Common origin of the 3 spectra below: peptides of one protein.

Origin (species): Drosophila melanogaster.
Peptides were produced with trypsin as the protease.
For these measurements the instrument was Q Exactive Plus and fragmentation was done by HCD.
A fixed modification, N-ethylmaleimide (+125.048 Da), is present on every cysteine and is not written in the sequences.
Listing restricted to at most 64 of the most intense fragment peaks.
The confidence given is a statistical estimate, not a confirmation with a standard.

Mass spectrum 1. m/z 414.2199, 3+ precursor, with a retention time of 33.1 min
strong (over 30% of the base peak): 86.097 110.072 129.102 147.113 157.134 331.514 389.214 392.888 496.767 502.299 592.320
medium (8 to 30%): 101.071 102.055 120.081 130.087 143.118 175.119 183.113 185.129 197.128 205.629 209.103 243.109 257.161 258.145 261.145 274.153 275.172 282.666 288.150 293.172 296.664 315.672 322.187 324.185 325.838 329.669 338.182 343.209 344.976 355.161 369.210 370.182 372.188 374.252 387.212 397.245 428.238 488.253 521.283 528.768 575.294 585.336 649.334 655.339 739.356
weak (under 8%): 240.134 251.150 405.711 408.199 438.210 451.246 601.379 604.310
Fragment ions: 86.10 immonium L/I, 101.07 immonium Q, 110.07 immonium H, 129.10 y1-H2O, 130.09 y1-NH3, 147.11 y1, 157.13 a2, 185.13 b2, 209.10 HA internal, 243.11 NQ internal, 251.15 LH internal, 257.16 y2-H2O, 258.15 y2-NH3, 261.15 b5^2+, 275.17 y2, 288.15 b6-NH3^2+, 296.66 b6^2+, 322.19 b3, 370.18 b7^2+, 372.19 y3-NH3, 389.21 y3, 392.89 precursor-CH4SO^3+, 408.20 HAQA internal, 496.77 y9-CH4SO^2+, 502.30 y4, 521.28 b5, 528.77 y9^2+, 575.29 b6-NH3, 585.34 y5-CH4SO, 592.32 b6, 649.33 y5, 739.36 b7
Top candidate: ALHAQAM(ox)INQK (99%)

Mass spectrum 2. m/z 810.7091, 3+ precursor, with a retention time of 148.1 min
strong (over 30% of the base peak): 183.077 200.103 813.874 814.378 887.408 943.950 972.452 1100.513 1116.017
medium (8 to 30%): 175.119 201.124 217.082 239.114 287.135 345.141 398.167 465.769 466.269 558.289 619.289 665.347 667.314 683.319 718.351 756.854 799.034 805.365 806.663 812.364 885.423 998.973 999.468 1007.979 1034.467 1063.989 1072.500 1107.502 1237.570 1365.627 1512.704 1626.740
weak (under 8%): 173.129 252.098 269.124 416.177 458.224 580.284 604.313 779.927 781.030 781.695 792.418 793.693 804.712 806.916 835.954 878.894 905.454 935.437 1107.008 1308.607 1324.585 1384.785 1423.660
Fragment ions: 175.12 y1, 183.08 b2-NH3, 200.10 b2, 217.08 SE internal, 269.12 b3-H2O, 287.14 b3, 345.14 QSE internal, 398.17 b4-H2O, 416.18 b4, 458.22 SEQL internal, 580.28 y4, 619.29 y10^2+, 667.31 y5, 683.32 y12^2+, 756.85 y13^2+, 804.71 precursor-H2O^3+, 805.37 y14-NH3^2+, 813.87 y14^2+, 814.38 y6, 878.89 y15-NH3^2+, 885.42 y7, 887.41 y15^2+, 935.44 y16-NH3^2+, 943.95 y16^2+, 972.45 y8, 998.97 y17-H2O^2+, 999.47 y17-NH3^2+, 1007.98 y17^2+, 1063.99 y18-NH3^2+, 1072.50 y18^2+, 1100.51 y9, 1107.01 y19-H2O^2+, 1107.50 y19-NH3^2+, 1116.02 y19^2+, 1237.57 y10, 1308.61 y11, 1365.63 y12, 1512.70 y13, 1626.74 y14
Top candidate: AQSEQLFNFGAHQSAFSNYQR (99%)

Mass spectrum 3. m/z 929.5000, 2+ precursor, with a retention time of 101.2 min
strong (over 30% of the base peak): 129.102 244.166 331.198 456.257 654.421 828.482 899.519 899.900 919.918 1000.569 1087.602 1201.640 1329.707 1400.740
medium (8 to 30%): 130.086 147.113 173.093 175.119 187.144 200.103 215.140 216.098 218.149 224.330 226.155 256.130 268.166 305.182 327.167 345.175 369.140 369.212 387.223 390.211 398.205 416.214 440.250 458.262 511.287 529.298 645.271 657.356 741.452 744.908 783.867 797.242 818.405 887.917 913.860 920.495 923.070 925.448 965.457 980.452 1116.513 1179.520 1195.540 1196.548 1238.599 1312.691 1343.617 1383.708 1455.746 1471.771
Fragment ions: 129.10 y1-H2O, 130.09 y1-NH3, 147.11 y1, 173.09 TA internal, 187.14 a2, 200.10 AQ internal, 215.14 b2, 226.16 y2-H2O, 244.17 y2, 268.17 b3-H2O, 331.20 y3, 345.18 TATA internal, 369.21 b4-H2O, 387.22 b4, 440.25 b5-H2O, 458.26 b5, 511.29 b6-H2O, 529.30 b6, 654.42 y6, 657.36 b7, 741.45 y7, 828.48 y8, 899.52 y9, 920.50 precursor-H2O^2+, 1000.57 y10, 1087.60 y11, 1201.64 y12, 1329.71 y13, 1383.71 y14-NH3, 1400.74 y14, 1471.77 y15
Top candidate: LTATAAQNSTASSPLISPK (99%)

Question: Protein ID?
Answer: Combover, isoform A (cmb, Q9VU76).